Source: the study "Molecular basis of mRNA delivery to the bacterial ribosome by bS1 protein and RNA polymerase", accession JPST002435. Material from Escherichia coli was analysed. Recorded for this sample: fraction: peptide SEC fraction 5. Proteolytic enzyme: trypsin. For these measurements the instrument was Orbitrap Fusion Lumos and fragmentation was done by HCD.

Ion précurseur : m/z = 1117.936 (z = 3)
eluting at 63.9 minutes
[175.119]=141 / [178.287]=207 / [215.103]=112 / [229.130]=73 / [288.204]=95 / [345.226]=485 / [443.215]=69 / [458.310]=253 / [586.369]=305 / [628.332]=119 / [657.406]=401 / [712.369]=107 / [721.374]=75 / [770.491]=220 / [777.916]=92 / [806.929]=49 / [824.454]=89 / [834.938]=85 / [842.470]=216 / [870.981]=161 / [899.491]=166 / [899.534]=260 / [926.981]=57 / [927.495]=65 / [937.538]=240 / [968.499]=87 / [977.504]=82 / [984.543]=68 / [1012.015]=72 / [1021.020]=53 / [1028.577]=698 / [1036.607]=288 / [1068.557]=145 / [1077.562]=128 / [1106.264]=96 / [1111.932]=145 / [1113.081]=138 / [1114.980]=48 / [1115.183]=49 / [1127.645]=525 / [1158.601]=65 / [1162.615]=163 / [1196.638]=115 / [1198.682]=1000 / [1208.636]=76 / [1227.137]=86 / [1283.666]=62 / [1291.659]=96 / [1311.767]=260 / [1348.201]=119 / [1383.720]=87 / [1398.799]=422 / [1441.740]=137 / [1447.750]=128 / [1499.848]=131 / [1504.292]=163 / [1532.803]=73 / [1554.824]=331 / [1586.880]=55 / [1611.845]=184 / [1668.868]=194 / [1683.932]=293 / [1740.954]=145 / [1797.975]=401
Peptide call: AE(me)LDGKPVIVC(cam)STGIGGPSTSIAVEELAQLGIR
Confidence: high, 85%
Other contenders: -
PTMs: methylation on E2 and carbamidomethylation on C11
Elemental formula: C145H247N39O49S
Cleavages seen: 28 of 32
Source protein: Uridine phosphorylase (udp, P12758)
Species: Escherichia coli
Fragment annotation: 175.12 [y1], 215.10 [b2], 288.20 [y2], 345.23 [y3], 443.22 [b4], 458.31 [y4], 586.37 [y5], 628.33 [b6], 657.41 [y6], 712.37 [b14-H2O(2+)], 721.37 [b14(2+)], 770.49 [y7], 777.92 [b15(2+)], 824.45 [b8], 834.94 [b17(2+)], 842.47 [y16(2+)], 870.98 [y17(2+)], 899.49 [y18(2+)], 899.53 [y8], 926.98 [b19(2+)], 937.54 [b9], 968.50 [b20-H2O(2+)], 977.50 [b20(2+)], 984.54 [y20(2+)], 1012.02 [b21-H2O(2+)], 1021.02 [b21(2+)], 1028.58 [y9], 1036.61 [b10], 1068.56 [b22-H2O(2+)], 1077.56 [b22(2+)], 1111.93 [prec-H2O(3+)], 1113.08 [b23(2+)], 1127.65 [y10], 1158.60 [y23(2+)], 1162.62 [b24(2+)], 1196.64 [b11], 1198.68 [y11], 1227.14 [b25(2+)], 1283.67 [b12], 1291.66 [b26(2+)], 1311.77 [y12], 1348.20 [b27(2+)], 1383.72 [b28(2+)], 1398.80 [y13], 1441.74 [b14], 1447.75 [b29(2+)], 1499.85 [y14], 1504.29 [b30(2+)], 1532.80 [b31(2+)], 1554.82 [b15], 1586.88 [y15], 1611.85 [b16], 1668.87 [b17], 1683.93 [y16], 1740.95 [y17], 1797.98 [y18]